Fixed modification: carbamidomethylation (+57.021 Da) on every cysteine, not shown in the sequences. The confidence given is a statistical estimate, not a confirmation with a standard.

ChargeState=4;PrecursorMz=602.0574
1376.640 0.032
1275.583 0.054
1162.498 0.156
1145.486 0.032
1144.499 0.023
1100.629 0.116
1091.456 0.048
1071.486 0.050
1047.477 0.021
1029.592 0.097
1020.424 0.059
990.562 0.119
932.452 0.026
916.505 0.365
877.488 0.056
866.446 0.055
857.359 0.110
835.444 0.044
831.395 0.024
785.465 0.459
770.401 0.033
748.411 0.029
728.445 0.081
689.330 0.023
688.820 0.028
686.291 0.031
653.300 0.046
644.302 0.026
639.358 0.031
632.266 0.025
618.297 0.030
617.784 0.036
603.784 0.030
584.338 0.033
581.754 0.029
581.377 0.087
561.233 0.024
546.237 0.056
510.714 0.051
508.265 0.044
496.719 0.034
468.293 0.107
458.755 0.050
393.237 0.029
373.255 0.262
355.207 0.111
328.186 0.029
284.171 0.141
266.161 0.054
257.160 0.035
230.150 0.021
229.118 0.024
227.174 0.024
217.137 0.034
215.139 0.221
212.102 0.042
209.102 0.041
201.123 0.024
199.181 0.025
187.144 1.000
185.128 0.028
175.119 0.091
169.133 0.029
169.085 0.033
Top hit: TLDDTKPEGNYAAIMGFILAHK
Probability: 99%
Chemical formula: C108H169N27O33S | Monoisotopic mass: 2404.2097 Da | Precursor error: -3.8 ppm | From protein: Amine oxidase [flavin-containing] B (MAOB, P27338) | Residues: 327-348 | Protein's organism: Homo sapiens | Observed mass: 2404.200 Da
Fragment ions: 185.128 is int AI, 187.144 is a2, 199.181 is int IL-CO, 201.123 is int LD-CO, 209.102 is int AH, 215.139 is b2, 227.174 is int IL, 229.118 is int LD, 230.150 is int TK, 266.161 is y2-H2O, 284.171 is y2, 355.207 is y3, 393.237 is y7++, 458.755 is y8++, 468.293 is y4, 546.237 is b5, 561.233 is int PEGNY, 581.377 is y5, 617.784 is b11++, 632.266 is int PEGNYA, 644.302 is b12-H2O++, 653.300 is b12++, 688.820 is b13++, 728.445 is y6, 785.465 is y7, 866.446 is y16++, 916.505 is y8, 1029.592 is y9, 1071.486 is b10, 1100.629 is y10, 1376.640 is b13

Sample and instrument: The sample comes from Homo sapiens. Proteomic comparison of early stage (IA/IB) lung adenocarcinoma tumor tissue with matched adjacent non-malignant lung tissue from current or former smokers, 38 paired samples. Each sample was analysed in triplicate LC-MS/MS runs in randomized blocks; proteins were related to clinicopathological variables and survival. Sample conditions: material: lung tissue; clinical group: adjacent non-malignant lung tissue; method: nanoLC-MS/MS, Q Exactive Plus, data-dependent, label-free. The technique used to fragment the peptides was HCD.